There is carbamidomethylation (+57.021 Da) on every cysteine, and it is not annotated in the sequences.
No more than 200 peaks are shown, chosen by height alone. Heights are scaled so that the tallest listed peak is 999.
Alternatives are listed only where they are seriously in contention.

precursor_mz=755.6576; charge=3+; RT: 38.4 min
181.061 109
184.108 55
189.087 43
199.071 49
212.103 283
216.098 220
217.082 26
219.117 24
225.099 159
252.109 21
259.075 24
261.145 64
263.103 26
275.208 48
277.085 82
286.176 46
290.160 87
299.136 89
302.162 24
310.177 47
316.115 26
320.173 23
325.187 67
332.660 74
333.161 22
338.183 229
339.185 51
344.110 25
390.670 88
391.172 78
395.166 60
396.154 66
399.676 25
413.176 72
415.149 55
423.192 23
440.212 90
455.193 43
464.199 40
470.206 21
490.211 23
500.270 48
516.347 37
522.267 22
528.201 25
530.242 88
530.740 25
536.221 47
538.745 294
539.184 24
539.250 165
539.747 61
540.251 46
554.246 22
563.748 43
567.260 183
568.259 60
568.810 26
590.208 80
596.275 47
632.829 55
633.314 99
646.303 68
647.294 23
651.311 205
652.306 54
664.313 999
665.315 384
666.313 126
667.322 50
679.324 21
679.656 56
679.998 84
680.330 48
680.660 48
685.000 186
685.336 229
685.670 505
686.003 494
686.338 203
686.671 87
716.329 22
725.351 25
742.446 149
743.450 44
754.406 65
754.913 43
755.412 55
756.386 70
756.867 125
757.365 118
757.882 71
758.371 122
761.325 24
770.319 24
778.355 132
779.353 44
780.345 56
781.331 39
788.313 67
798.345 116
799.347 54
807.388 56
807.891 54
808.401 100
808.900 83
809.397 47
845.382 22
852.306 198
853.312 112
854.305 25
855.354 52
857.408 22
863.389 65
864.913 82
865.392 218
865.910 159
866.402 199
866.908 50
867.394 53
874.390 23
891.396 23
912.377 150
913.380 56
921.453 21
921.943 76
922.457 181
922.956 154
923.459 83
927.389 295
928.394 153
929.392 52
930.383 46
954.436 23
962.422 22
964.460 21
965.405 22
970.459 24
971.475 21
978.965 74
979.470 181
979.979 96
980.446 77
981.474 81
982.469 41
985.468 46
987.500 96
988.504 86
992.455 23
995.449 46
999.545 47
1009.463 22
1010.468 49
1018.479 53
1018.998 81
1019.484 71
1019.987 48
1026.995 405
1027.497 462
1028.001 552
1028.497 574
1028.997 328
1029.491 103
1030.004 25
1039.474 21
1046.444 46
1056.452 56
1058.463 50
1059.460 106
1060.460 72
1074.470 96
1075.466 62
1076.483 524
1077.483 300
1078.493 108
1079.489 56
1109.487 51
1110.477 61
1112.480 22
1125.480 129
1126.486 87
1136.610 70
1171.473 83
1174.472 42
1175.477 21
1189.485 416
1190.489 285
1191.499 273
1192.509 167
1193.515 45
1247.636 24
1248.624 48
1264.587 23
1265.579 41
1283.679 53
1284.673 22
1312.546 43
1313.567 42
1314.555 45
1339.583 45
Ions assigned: [(310.18, "y2 +YK"), (470.21, "y3 +C"), (567.26, "y4 +P"), (664.31, "y5 +P"), (332.66, "y5²⁺"), (778.36, "y6 +N"), (865.39, "y7 +S"), (1076.48, "y9 +PN"), (538.75, "y9²⁺"), (225.10, "b2 +HS"), (338.18, "b3 +I"), (522.27, "b5 +PS"), (651.31, "b6 +E"), (798.35, "b7 +M(ox)"), (399.68, "b7²⁺"), (927.39, "b8 +E"), (464.20, "b8²⁺"), (1189.49, "b10 +FD"), (761.33, "y6-NH3"), (1059.46, "y9-NH3"), (320.17, "b3-H2O"), (390.67, "b7-H2O²⁺"), (863.39, "b8-CH4SO"), (455.19, "b8-H2O²⁺"), (1056.45, "b9-H2O"), (1125.48, "b10-CH4SO"), (1171.47, "b10-H2O"), (184.11, "internal PN-CO"), (189.09, "internal SE-CO"), (199.07, "internal SE-H2O"), (212.10, "internal PN"), (217.08, "internal SE"), (259.08, "internal EM(ox)-H2O"), (263.10, "internal FD"), (277.09, "internal EM(ox)"), (299.14, "internal PNS"), (413.18, "internal PNSN"), (539.18, "internal M(ox)EFD"), (333.16, "y5²⁺ iso1"), (339.19, "b3 iso1"), (391.17, "b7-H2O²⁺ iso1"), (539.25, "y9²⁺ iso1"), (539.75, "y9²⁺ iso2"), (540.25, "y9²⁺ iso3"), (568.26, "y4 iso1"), (665.32, "y5 iso1"), (666.31, "y5 iso2"), (667.32, "y5 iso3"), (779.35, "y6 iso1"), (799.35, "b7 iso1"), (866.40, "y7 iso1"), (928.39, "b8 iso1"), (929.39, "b8 iso2"), (1060.46, "y9-NH3 iso1"), (1077.48, "y9 iso1"), (1078.49, "y9 iso2"), (1079.49, "y9 iso3"), (1126.49, "b10-CH4SO iso1"), (1190.49, "b10 iso1"), (1191.50, "b10 iso2"), (1192.51, "b10 iso3")]
Call: HSIPSEM(ox)EFDPNSNPPCYK
Confidence in the match: near certain
Close rivals: none
Modifications: oxidation on M7; Calculated mass: 2263.9514 Da; Precursor mass error: -0.2 ppm; Bonds covered: 13 of 18; Protein: DNA-directed RNA polymerase II subunit RPB7 (POLR2G, P62487); Position in protein: 111-129; Taxon: Homo sapiens; Order taken from the database: H1-S2, P4-S5, F9-D10, P11-N12, Y18-K19

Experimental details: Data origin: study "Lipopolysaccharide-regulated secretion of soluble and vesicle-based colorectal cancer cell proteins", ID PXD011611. The sample was prepared from Homo sapiens. Conditioned medium collected after 18 h ± LPS, concentrated, ultracentrifuged into EV pellet and soluble fraction; SDS-PAGE, lanes cut in 3 slices, in-gel trypsin digestion; nanoLC C18 60 min gradient, Q Exactive top-10 HCD DDA. Sample details: health: colorectal cancer. The proteins were cleaved with trypsin. The spectra come from Q Exactive, and fragmentation was by HCD.